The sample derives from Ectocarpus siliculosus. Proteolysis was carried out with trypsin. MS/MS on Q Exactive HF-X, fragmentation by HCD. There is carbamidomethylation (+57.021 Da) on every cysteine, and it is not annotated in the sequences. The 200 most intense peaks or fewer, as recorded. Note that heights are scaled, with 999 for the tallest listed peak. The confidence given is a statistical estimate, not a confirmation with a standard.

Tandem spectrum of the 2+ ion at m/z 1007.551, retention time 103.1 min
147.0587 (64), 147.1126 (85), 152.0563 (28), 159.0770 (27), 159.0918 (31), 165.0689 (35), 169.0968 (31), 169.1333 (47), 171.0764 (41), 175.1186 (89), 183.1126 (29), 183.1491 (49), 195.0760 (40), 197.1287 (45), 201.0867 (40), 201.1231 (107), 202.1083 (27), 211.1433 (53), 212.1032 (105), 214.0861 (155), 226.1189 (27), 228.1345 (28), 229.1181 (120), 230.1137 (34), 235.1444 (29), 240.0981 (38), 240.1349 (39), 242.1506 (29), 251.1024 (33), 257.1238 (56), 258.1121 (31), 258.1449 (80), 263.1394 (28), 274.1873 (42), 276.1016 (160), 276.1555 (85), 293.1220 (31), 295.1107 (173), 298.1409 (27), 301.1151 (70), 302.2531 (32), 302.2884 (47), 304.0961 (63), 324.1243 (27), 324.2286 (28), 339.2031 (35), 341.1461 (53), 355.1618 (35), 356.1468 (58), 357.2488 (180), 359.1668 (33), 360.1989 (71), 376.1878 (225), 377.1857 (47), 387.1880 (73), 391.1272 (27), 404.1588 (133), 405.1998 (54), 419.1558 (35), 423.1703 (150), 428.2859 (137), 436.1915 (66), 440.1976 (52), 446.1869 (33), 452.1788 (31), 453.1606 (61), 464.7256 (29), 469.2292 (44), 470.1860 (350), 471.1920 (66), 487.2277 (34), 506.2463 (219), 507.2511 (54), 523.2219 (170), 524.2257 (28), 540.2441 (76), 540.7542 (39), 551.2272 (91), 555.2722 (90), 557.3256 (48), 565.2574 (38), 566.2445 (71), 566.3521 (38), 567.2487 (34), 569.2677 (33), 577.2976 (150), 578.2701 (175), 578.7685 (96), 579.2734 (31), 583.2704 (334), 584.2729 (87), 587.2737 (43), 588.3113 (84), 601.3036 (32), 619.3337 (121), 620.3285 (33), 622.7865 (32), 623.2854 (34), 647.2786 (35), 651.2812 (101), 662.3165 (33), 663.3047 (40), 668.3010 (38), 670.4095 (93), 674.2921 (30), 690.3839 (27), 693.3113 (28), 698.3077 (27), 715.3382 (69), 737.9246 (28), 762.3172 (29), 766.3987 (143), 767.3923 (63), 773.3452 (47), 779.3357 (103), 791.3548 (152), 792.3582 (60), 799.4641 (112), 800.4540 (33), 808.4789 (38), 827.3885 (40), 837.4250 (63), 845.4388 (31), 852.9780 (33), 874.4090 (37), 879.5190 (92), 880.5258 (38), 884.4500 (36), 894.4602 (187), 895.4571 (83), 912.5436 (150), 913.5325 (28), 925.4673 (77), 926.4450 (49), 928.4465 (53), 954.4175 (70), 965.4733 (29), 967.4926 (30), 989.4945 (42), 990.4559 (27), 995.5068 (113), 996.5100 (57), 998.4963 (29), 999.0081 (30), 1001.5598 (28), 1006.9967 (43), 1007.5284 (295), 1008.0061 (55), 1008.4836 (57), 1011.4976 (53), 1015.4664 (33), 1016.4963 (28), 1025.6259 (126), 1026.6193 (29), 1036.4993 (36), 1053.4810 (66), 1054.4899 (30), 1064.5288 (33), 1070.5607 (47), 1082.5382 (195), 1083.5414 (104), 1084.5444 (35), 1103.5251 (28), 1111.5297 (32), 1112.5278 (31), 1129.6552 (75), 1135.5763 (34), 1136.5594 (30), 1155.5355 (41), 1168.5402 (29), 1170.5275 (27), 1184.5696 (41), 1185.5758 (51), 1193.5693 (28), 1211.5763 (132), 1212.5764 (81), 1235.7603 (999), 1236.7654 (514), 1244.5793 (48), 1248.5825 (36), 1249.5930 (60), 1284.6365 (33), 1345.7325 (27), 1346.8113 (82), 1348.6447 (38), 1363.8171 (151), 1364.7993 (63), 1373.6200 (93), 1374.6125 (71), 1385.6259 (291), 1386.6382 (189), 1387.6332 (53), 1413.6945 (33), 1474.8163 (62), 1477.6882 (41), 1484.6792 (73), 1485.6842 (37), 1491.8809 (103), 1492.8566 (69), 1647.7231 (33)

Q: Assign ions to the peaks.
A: y11 (1235.76) | y11 M+1 (1236.77) | b3 (376.19) | y3 (357.25) | b4 (523.22) | y12 (1363.82) | internal-FM(ox)Q (423.17) | y8 (912.54) | y4 (428.29) | internal-M(ox)QQ (404.16) | y9 (1025.63) | b2 (229.12) | y7 (799.46) | a2 (201.12) | b6 (779.34) | y13 (1491.88) | b5 (651.28) | y6 (670.41) | internal-FM(ox)QQ (551.23) | y1 (147.11) | y12-NH3 (1346.81) | b6-CH4SO (715.34) | y5 (557.33) | internal-PILLE (566.35) | internal-QPI (339.20) | a5 (623.29) | b6-NH3 (762.32) | internal-PIL (324.23) | y13-NH3++ (737.92) | b4 M+1 (524.23) | internal-EAP (298.14)

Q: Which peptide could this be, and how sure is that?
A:
* DIFM(ox)QQPILLELEAPIK (near certain, 99%)

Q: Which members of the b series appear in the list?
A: b2, b3, b4, b5 and b6.

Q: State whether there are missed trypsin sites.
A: Count: 0.

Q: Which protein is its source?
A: Serine/threonine-protein phosphatase (Esi_0058_0061, D7G4T1), residues 46 to 62.